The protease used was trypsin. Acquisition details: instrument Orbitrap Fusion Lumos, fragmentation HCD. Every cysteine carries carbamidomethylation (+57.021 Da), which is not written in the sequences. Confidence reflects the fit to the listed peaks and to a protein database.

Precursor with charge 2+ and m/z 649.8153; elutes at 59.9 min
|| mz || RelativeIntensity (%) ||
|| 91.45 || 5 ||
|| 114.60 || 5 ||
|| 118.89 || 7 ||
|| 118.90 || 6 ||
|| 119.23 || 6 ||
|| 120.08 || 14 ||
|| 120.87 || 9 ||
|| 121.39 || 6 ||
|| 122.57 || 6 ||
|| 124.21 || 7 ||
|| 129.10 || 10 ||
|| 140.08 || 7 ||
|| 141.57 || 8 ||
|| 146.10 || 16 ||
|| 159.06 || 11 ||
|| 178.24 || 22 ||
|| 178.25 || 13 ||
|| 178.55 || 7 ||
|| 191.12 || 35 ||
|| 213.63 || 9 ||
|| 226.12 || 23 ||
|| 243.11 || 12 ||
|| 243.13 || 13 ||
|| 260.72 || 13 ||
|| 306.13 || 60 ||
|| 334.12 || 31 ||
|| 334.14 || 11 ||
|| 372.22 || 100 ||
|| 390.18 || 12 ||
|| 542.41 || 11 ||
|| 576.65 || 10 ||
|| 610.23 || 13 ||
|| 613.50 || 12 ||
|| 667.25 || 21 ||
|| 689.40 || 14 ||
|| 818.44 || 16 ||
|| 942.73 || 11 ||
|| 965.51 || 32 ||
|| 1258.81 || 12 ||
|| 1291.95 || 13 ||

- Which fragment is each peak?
  372.22 y3+ +PQK; 689.40 y6+ +GFL; 818.44 y7+ +E; 965.51 y8+ +F; 334.12 b2+ +(+26)-FC; 610.23 b4+ +FE; 667.25 b5+ +G; 129.10 y1-H2O+; 146.10 a1+; 306.13 a2+; 226.12 internal PQ; 334.14 internal FEG; 120.08 immonium F

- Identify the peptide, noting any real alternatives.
  (+26)-FCFEGFLPQK [high]

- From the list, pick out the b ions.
  b2, b4 and b5.

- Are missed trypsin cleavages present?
  None.

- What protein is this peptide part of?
  Ribosomal RNA small subunit methyltransferase I (rsmI, A0AAD1BHR2), residues 131 to 140.